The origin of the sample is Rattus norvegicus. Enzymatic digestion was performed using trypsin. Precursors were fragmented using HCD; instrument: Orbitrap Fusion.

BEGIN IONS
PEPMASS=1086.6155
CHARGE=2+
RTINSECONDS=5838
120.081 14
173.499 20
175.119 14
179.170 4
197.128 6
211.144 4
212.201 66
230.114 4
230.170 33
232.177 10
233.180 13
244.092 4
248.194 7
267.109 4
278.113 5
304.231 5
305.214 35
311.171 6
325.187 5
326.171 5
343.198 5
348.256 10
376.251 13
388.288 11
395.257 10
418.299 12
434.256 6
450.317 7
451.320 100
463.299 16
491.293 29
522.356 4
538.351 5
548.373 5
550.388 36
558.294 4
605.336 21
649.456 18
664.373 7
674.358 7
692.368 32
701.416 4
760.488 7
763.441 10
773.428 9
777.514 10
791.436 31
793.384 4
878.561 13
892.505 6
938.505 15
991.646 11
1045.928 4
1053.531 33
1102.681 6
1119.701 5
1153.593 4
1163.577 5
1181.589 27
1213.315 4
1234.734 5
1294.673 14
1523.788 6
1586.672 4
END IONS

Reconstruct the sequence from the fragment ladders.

For the precursor at m/z 1086.6155 in charge state 2+, the neutral mass is 2171.216 Da.

y series, reading in from the C-terminus, initial value water plus a proton (19.018):
y1 451.320: +432.302 = K(+304.21)
y2 550.388: +99.068 = V
y3 649.456: +99.068 = V
y4 777.514: +128.058 = Q
y5 878.561: +101.047 = T
y6 991.646: +113.085 = L/I
y7 1119.701: +128.055 = Q
y8 1234.734: +115.033 = D
From the last y ion to the intact peptide (MH+): 937.49 = unidentified residues

b ions read from the N-terminal end; the starting point is a proton (1.007):
b1 491.293: +490.286 = W with the terminal +304.21
b2 605.336: +114.043 = N
b3 692.368: +87.032 = S
b4 791.436: +99.068 = V
b5 938.505: +147.069 = F
b6 1053.531: +115.026 = D
b7 1181.589: +128.058 = Q
b8 1294.673: +113.084 = L/I
b10 1523.788: +229.115 = a gap consistent with Q + T
Interval from the last b ion to the full peptide (MH+ less H2O): 630.43 = unidentified residues

Result: (tmtpro)-WNSVFDQLTQVVK(tmtpro), 2171.224 Da (calculated). The ladders do not distinguish L from I.

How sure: almost certain
Peak assignments:
120.08: immonium F
230.11: int. TQ
244.09: int. DQ
305.21: intact tag
325.19: int. QLT-H2O
343.20: int. QLT
451.32: y1
463.30: a1
491.29: b1
550.39: y2
605.34: b2
649.46: y3
664.37: a3
674.36: b3-H2O
692.37: b3
760.49: y4-NH3
763.44: a4
773.43: b4-H2O
777.51: y4
791.44: b4
878.56: y5
938.51: b5
991.65: y6
1053.53: b6
1102.68: y7-NH3
1119.70: y7
1153.59: a7
1163.58: b7-H2O
1181.59: b7
1234.73: y8
1294.67: b8
1523.79: b10